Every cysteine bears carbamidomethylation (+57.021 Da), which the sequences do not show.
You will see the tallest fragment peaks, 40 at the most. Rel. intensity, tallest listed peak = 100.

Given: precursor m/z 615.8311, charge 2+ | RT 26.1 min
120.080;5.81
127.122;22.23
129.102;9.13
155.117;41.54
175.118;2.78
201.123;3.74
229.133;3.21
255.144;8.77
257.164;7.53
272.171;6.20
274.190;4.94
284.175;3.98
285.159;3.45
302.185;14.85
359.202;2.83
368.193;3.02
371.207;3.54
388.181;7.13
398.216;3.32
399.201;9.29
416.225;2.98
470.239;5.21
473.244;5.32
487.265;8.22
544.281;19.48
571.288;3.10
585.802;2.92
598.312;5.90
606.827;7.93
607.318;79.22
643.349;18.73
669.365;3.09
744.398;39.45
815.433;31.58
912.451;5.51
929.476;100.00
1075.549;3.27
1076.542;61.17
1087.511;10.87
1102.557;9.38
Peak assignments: 120.080: immonium F, 127.122: a(1)+, 155.117: b(1)+, 175.118: y(1)+, 201.123: internal TV, 255.144: y(2)-NH3+, 272.171: y(2)+, 274.190: a(2)+, 284.175: b(2)-H2O+, 285.159: b(2)-NH3+, 302.185: b(2)+, 359.202: y(3)+, 398.216: b(3)-H2O+, 399.201: b(3)-NH3+, 416.225: b(3)+, 470.239: b(4)-NH3+, 473.244: y(4)+, 487.265: b(4)+, 544.281: y(5)+, 571.288: b(5)-NH3+, 606.827: parent-H2O++, 607.318: parent-NH3++, 643.349: y(6)+, 669.365: b(6)-H2O+, 744.398: y(7)+, 815.433: y(8)+, 912.451: y(9)-NH3+, 929.476: y(9)+, 1076.542: y(10)+
Possible peptides:
* [Delta:H(2)C(2)]-KFNATVANSPR - high, 90%
Modifications: an acetaldehyde adduct on the N-terminus; Intensity explained: 89%; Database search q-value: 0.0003; Source protein: Phenylalanine--tRNA ligase beta subunit (pheT, A5FFM8); Measured neutral mass: 1229.648 Da

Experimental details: The sample originates from Flavobacterium johnsoniae UW101. Sample conditions: strain: UW101; extract: SDS-PAGE gel bands, trypsin digest. Digestion was done with trypsin. MS instrument: Orbitrap Fusion Lumos.